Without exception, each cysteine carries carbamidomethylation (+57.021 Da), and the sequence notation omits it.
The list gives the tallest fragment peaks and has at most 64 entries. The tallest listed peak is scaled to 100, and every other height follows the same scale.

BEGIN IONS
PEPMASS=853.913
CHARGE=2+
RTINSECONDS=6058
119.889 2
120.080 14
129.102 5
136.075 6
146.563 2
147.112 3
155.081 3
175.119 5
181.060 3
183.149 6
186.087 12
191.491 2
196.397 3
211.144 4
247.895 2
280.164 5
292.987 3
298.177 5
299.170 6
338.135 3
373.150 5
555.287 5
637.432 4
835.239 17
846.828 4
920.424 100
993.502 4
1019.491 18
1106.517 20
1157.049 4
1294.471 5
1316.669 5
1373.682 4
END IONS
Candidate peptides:
* EGFGPLSVPSQQSSMR (very likely, 90%)
Modified residues: none; Monoisotopic mass: 1705.8094 Da; Bond coverage: 6 of 15; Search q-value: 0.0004; Protein: Rab11 family-interacting protein 5 (Rab11fip5, Q6ZQ33); Protein positions: 1054-1069; Protein's organism: Mus musculus; Neutral mass: 1705.811 Da; Order not shown by the fragments: E1-F3, P5-L6, P9-M15
Peak identities: Imm-F at 120.080; GP internal at 155.081; y1 at 175.119; PL-28 internal at 183.149; PL internal at 211.144; PLS-18 internal at 280.164; PLS internal at 298.177; b4-18 at 373.150; y8 at 920.424; y9 at 1019.491; y10 at 1106.517; y12 at 1316.669; y13 at 1373.682

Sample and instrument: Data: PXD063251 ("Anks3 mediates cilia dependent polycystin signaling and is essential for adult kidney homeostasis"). In terms of species, the sample is from Mus musculus. Recorded for this sample: strain: Pkd1 flox/flox; Pax8rtTA; TetOCre; material: primary kidney cell culture; extract: anti-Anks3 immunoprecipitate, 75 kDa gel band. The digestion used trypsin. The measurements were made on Q Exactive Plus.